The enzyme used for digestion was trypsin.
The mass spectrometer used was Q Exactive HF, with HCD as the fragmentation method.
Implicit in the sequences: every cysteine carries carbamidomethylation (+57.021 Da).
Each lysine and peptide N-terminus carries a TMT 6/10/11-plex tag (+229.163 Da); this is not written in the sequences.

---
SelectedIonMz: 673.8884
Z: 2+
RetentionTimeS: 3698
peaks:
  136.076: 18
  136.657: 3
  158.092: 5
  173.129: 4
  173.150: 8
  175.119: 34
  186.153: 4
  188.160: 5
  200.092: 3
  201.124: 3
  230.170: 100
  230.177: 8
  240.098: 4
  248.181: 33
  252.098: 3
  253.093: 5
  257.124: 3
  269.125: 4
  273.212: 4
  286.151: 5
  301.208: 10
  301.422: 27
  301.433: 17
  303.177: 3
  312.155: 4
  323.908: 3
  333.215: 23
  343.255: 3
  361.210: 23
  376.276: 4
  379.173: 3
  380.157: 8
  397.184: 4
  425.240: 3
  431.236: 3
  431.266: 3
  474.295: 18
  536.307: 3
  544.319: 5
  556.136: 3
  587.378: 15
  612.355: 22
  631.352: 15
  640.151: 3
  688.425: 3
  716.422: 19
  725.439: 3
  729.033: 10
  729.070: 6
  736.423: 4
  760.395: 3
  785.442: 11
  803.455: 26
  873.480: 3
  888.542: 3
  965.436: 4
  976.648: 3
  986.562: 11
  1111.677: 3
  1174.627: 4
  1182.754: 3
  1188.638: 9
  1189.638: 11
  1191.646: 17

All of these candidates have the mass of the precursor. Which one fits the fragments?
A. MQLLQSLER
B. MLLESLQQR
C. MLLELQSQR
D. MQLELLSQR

Best fit: B
Matching b and y ions: 3 for A, 13 for B, 10 for C and 4 for D.

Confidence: 0.99
Peaks accounted for:
  230.170 cleaved tag
  175.119 y1
  803.455 b5
  361.210 b1
  333.215 a1
  716.422 b4
  474.295 b2
  587.378 b3
  631.352 y5
  986.562 y8
  785.442 b5-H2O
  544.319 y4
  286.151 y2-NH3
  158.092 y1-NH3
  760.395 y6
  688.425 a4
  303.177 y2
  873.480 y7
  431.236 y3